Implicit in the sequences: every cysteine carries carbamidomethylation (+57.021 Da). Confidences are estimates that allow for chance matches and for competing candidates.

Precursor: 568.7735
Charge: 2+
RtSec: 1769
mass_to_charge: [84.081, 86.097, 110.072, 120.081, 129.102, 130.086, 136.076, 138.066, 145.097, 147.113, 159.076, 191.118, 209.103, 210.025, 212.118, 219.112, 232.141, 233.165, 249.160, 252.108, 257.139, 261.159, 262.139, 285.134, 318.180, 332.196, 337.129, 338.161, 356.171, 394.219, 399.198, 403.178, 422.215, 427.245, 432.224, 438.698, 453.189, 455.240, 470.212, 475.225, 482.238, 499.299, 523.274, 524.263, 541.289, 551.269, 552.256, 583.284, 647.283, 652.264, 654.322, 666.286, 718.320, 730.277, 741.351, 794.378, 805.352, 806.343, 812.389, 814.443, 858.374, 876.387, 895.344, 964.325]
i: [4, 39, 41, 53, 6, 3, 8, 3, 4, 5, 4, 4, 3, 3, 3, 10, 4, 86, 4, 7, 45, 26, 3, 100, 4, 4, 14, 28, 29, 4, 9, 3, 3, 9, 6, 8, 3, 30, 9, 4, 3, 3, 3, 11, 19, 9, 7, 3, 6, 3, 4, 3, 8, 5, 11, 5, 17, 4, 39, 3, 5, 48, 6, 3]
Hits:
  FIASATM[Oxidation]HDK (99%)
PTMs: oxidation on M7; Formula: C49H77N13O16S; Error: -0.7 ppm; Share of listed intensity explained: 51%; Bonds covered: 7 of 9; Precursor neutral mass: 1135.532 Da; Order taken from the database: F1-I2, T6-M7
Interpreted peaks: 233.165 a2 | 120.081 immonium F | 876.387 y8 | 110.072 immonium H | 812.389 y8-CH4SO | 86.097 immonium L/I | 261.159 b2 | 805.352 y7 | 741.351 y7-CH4SO | 399.198 y3 | 438.698 y8++ | 718.320 y6 | 129.102 y1-H2O | 647.283 y5 | 147.113 y1 | 858.374 y8-H2O | 84.081 immonium K-NH3 | 159.076 int AS | 654.322 y6-CH4SO | 332.196 b3 | 130.086 y1-NH3 | 583.284 y5-CH4SO | 262.139 y2 | 403.178 y7++ | 482.238 y4-CH4SO

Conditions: Organism of origin: Segatella baroniae B14. Sample conditions: strain: B14; material: cells; medium: M2-B. Protease used: trypsin. MS instrument: Q Exactive HF | fragmentation: HCD.